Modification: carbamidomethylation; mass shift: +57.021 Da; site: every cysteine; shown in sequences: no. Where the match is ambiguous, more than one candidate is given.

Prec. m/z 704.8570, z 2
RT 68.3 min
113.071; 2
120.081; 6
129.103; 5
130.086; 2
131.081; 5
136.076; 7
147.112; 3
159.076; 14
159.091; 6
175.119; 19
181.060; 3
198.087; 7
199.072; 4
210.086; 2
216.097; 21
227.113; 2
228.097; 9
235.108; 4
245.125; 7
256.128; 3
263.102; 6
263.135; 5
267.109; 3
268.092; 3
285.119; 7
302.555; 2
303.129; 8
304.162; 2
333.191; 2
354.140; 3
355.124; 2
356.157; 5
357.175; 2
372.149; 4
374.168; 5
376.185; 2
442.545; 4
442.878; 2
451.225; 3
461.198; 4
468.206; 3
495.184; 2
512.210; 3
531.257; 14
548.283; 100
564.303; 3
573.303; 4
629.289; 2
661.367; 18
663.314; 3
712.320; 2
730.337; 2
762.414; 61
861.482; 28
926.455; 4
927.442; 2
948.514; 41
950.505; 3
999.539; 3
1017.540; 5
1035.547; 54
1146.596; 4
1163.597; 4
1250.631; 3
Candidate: ASSQSSVTIPFER
Estimated probability: 0.99
Competing matches: none
Formula: C60H97N17O22 | Mass error: +0.0 ppm | Bonds covered: 11 of 12 | Neutral mass: 1407.699 Da | Residues the ladder does not order: A1-S2
Assignments:
- 120.081: F immonium
- 131.081: a2
- 159.076: b2
- 175.119: y1
- 198.087: internal SQ-H2O
- 216.097: internal SQ
- 228.097: b3-H2O
- 285.119: internal SSQ-H2O
- 303.129: internal SSQ
- 304.162: y2
- 356.157: b4-H2O
- 374.168: b4
- 451.225: y3
- 461.198: b5
- 531.257: y4-NH3
- 548.283: y4
- 573.303: y10-H2O++
- 629.289: b7-H2O
- 661.367: y5
- 730.337: b8-H2O
- 762.414: y6
- 861.482: y7
- 948.514: y8
- 1017.540: y9-H2O
- 1035.547: y9
- 1163.597: y10
- 1250.631: y11

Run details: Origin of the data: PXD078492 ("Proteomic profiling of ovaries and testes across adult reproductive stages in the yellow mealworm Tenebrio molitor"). The sample was obtained from Tenebrio molitor. Sample conditions: material: ovary; time: 1 days post-eclosion. Digestion was done with trypsin. Which instrument and fragmentation? Q Exactive HF and HCD.